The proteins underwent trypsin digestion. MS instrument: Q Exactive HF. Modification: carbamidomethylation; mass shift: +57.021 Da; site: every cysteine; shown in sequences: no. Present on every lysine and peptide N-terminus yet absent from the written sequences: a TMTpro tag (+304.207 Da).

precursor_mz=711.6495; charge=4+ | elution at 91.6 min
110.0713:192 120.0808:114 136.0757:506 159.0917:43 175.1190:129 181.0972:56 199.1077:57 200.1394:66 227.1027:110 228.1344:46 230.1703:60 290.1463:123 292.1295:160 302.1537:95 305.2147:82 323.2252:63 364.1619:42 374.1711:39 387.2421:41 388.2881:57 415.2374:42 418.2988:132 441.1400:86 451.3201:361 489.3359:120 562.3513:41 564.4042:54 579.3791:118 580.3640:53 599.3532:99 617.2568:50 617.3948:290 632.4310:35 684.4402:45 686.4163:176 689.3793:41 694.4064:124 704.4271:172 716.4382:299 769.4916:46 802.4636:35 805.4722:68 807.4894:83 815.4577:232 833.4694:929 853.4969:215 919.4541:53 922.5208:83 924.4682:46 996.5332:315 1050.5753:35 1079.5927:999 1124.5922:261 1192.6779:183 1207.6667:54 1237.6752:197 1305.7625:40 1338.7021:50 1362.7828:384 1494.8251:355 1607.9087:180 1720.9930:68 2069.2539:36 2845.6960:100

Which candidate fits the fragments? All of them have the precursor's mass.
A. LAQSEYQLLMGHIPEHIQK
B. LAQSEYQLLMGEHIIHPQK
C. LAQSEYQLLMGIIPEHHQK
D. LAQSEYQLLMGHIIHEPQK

Select C (LAQSEYQLLMGIIPEHHQK).

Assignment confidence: 99%
Explained peaks: y1 = 451.3201, y2 = 579.3791, y3 = 716.4382, y4 = 853.4969, y6 = 1079.5927, y7 = 1192.6779, y8 = 1305.7625, y9 = 1362.7828, b1 = 418.2988, b2 = 489.3359, b3 = 617.3948, b4 = 704.4271, b5 = 833.4694, b6 = 996.5332, b7 = 1124.5922, b8 = 1237.6752, y2-NH3 = 562.3513, b4-H2O = 686.4163, b5-H2O = 815.4577, a5 = 805.4722, int(PE-CO) = 199.1077, int(PE) = 227.1027, int(YQ) = 292.1295, int(LMG) = 302.1537, int(PEH) = 364.1619, int(LLMG) = 415.2374, H immonium = 110.0713, Y immonium = 136.0757, tag ion = 305.2147